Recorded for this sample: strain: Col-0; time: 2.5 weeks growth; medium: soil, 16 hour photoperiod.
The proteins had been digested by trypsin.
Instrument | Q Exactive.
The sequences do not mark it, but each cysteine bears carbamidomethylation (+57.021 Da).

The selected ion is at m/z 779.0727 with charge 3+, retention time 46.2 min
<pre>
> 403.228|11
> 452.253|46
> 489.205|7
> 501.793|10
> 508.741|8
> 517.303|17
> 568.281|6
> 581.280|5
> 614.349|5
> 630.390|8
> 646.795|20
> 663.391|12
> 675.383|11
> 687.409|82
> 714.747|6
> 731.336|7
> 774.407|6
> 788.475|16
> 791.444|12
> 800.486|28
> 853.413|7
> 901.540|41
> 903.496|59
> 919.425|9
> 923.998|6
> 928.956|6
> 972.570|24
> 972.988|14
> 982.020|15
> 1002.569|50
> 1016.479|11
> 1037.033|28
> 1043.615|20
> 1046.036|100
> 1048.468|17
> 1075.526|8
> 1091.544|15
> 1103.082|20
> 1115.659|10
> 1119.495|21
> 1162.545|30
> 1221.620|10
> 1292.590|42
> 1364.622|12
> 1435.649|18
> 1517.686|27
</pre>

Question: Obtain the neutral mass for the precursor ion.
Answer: Taking the proton mass 1.00728 off the m/z and then multiplying by 3 gives 2334.196 Da.

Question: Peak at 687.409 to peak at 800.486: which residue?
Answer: The gap amounts to 113.077; the matching residue is leucine or isoleucine (L/I) at residue mass 113.084.

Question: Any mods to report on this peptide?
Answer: No.

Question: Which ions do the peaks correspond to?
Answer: 489.21 is b4, 508.74 is b8^2+, 517.30 is y4, 630.39 is y5, 646.80 is b10^2+, 687.41 is y6, 731.34 is b6, 800.49 is y7, 853.41 is b15^2+, 901.54 is y8, 924.00 is y16^2+, 972.57 is y9, 972.99 is y17-NH3^2+, 1016.48 is b8, 1037.03 is y18-H2O^2+, 1043.62 is y10, 1046.04 is y18^2+, 1292.59 is b10, 1517.69 is b13-H2O

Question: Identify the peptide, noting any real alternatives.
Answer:
#1 MLEDIEREFEAATIGLEQLK	high

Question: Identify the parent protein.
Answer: TSK-associating protein 1 (TSA1, F4ICX9), residues 375 to 394 (not unique: other genes encoding it, 1).

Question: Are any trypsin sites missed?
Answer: Yes, 1: after R7.

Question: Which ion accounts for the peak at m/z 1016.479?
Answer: m/z 1016.479: b8, the first 8 residues (MLEDIERE), charge 1+.